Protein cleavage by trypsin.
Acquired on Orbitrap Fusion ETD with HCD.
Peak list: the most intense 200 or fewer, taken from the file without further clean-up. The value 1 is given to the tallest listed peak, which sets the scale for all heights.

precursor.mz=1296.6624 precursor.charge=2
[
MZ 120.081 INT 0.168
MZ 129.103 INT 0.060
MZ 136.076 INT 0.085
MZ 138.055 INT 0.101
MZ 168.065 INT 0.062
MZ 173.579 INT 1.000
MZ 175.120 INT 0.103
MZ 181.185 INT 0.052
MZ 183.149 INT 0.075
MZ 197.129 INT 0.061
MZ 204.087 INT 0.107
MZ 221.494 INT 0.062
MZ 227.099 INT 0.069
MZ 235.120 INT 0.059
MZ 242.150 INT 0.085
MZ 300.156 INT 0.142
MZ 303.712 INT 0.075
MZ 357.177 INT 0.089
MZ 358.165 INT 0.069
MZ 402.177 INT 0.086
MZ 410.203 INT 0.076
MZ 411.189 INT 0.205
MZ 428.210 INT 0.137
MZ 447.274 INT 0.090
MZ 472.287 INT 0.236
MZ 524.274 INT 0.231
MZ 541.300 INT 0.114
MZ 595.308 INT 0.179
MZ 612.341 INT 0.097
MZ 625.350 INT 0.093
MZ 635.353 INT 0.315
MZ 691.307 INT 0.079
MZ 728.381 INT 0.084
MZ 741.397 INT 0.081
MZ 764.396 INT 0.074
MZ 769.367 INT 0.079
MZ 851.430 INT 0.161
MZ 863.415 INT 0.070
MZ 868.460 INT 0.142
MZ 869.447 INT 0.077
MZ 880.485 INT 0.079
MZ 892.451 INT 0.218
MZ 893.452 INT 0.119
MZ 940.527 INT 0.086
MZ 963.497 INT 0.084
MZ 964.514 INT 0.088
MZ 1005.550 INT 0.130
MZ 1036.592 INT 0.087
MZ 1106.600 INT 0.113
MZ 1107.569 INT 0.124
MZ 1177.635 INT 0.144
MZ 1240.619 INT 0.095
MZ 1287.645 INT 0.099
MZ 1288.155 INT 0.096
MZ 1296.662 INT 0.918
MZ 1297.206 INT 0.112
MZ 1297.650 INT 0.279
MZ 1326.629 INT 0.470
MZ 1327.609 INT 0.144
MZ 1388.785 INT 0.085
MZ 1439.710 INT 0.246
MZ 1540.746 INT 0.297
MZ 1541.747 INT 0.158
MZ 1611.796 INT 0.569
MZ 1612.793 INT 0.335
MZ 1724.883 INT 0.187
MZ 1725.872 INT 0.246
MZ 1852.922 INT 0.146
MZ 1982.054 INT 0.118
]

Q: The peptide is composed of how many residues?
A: A total of 23 residues.

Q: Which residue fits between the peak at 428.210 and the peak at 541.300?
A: Peak-to-peak difference 113.090; matches leucine or isoleucine (L/I), residue mass 113.084.

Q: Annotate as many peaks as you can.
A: y1 +R = 175.120 | y4 +PSI = 472.287 | y5 +Y = 635.353 | y6 +E = 764.396 | y7 +Q = 892.451 | y8 +L = 1005.550 | y9 +T = 1106.600 | y10 +A = 1177.635 | y11 +C(mmts) = 1326.629 | y12 +L = 1439.710 | y13 +T = 1540.746 | y14 +A = 1611.796 | y15 +I = 1724.883 | y16 +Q = 1852.922 | b2 +QL = 242.150 | b3 +D = 357.177 | b4 +A = 428.210 | b5 +L = 541.300 | b6 +A = 612.341 | b8 +QQ = 868.460 | b4-18 = 410.203 | b4-17 = 411.189 | b5-17 = 524.274 | b6-17 = 595.308 | b8-17 = 851.430 | b9-17 = 964.514 | p-18^2+ = 1287.645 | p^2+ = 1296.662 | LDA internal = 300.156 | Y immonium = 136.076 | y7 isotope = 893.452 | p-18^2+ isotope = 1288.155 | y13 isotope = 1541.747 | y14 isotope = 1612.793

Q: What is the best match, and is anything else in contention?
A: QLDALAQQIATLC(mmts)ATLQEYPSIR [0.99]

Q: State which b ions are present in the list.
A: b2, b3, b4, b5, b6 and b8.

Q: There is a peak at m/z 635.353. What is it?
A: At m/z 635.353: y5, corresponding to the last 5 residues (YPSIR), charge 1+.